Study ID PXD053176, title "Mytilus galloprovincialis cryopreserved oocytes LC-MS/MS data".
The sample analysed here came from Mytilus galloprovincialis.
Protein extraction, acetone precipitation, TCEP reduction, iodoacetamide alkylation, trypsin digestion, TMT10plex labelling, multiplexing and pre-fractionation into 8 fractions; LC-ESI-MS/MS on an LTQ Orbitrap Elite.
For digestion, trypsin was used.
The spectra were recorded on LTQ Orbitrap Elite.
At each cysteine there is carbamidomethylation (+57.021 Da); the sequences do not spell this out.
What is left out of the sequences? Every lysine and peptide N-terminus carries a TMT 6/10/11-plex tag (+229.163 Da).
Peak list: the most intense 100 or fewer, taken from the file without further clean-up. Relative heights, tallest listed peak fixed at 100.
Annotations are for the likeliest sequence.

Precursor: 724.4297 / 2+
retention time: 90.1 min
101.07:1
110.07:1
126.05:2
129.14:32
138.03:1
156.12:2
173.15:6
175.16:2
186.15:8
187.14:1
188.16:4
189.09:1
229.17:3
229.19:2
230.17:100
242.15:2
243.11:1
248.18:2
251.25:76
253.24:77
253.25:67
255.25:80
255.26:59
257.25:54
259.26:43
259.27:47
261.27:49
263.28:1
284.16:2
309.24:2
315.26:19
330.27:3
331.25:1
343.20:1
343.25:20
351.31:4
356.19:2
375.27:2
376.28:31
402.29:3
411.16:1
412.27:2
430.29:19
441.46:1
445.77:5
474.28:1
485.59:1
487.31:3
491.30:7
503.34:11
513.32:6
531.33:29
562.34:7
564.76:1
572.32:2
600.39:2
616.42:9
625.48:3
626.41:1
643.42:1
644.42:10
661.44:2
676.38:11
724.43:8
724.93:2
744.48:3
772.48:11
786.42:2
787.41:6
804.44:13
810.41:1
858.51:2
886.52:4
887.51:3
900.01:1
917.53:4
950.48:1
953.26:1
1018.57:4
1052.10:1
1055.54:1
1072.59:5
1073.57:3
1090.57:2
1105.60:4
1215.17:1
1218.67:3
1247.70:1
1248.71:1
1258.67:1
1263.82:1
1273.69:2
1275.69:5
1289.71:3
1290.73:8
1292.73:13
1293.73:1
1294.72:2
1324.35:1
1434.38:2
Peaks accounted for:
376.28  y(1) +K
491.30  y(2) +D
562.34  y(3) +A
676.38  y(4) +N
804.44  y(5) +Q
917.53  y(6) +I
1018.57  y(7) +T
1105.60  y(8) +S
343.25  b(1) +L
430.29  b(2) +S
531.33  b(3) +T
644.42  b(4) +I
772.48  b(5) +Q
886.52  b(6) +N
1072.59  b(8) +AD
474.28  y(2)-NH3
787.41  y(5)-NH3
412.27  b(2)-H2O
513.32  b(3)-H2O
626.41  b(4)-H2O
315.26  a(1)
402.29  a(2)
503.34  a(3)
616.42  a(4)
744.48  a(5)
724.43  precursor++
343.20  internal-TIQ
356.19  internal-IQN
101.07  imm(Q)
230.17  intact tag
129.14  reporter ion
724.93  precursor++ M+1
Rank 1: LSTIQNADK (99%)
Modifications: only the fixed ones | Elemental formula: C57[13C]8H112N14[15N]2O20 | Monoisotopic mass: 1446.8448 Da | Precursor mass error: +0.0 ppm | Share of listed intensity explained: 36% | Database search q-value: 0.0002 | Neutral mass: 1446.845 Da